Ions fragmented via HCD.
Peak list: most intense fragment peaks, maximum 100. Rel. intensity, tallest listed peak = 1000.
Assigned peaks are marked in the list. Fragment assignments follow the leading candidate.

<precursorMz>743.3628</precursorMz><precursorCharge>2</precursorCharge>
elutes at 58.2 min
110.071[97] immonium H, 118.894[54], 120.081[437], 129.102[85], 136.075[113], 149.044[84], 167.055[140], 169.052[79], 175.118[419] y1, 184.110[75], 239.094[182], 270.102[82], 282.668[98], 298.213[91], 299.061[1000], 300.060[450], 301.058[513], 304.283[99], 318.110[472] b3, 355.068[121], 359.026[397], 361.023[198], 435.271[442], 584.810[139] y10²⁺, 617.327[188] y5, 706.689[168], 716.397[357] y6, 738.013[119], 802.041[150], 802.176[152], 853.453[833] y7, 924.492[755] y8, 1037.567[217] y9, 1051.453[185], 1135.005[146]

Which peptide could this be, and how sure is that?
MADMLAHVEELAR (0.99)

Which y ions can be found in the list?
y1, y5, y6, y7, y8, y9 and y10.

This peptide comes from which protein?
Methyl-CpG-binding domain protein 3 (MBD3, O95983), residues 244 to 256.

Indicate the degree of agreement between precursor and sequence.
Computed m/z 743.3631, giving -0.4 ppm error.